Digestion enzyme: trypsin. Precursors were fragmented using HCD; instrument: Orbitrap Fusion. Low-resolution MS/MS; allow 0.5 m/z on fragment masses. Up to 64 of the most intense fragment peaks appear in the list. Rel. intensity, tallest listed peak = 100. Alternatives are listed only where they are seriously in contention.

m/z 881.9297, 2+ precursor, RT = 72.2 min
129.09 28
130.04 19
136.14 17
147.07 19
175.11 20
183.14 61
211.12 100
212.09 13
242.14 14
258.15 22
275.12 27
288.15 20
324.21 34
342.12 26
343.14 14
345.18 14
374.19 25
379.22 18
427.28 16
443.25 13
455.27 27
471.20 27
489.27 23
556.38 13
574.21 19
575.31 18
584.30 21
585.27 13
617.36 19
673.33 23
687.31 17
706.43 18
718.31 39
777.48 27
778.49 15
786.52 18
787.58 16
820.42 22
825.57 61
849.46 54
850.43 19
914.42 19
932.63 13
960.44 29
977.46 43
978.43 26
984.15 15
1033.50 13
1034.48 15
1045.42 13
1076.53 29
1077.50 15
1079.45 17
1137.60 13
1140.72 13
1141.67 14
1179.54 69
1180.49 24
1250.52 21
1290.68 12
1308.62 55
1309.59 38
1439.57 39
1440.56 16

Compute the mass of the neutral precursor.
From (m/z − 1.00728) × 2 we get 1761.845 Da.

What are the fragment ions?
[(211.12, "b2"), (1179.54, "y10"), (825.57, "y14^2"), (183.14, "a2"), (1308.62, "y11"), (849.46, "y7"), (977.46, "y8"), (718.31, "y6"), (1439.57, "y12"), (1309.59, "y11 13C"), (324.21, "b3"), (1076.53, "y9"), (960.44, "y8-17"), (129.09, "y1-18"), (471.20, "y4-18"), (455.27, "b4"), (275.12, "y2"), (978.43, "y8 13C"), (374.19, "y3"), (1180.49, "y10 13C"), (489.27, "y4"), (258.15, "y2-17"), (584.30, "b5"), (914.42, "b8"), (617.36, "y5"), (147.07, "y1"), (850.43, "y7 13C"), (786.52, "b7"), (687.31, "b6"), (427.28, "a4"), (1440.56, "y12 13C"), (1077.50, "y9 13C"), (1045.42, "b9"), (556.38, "a5")]

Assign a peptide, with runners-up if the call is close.
LPLMECVQMTQDVQK (99%)

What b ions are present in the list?
b2, b3, b4, b5, b6, b7, b8 and b9.

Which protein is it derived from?
ATP-dependent 6-phosphofructokinase, platelet type (Pfkp, Q9WUA3), residues 354 to 368.

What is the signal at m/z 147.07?
Peak m/z 147.07 -> y1: the last residue (K), charge 1+.

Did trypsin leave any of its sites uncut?
No site was missed.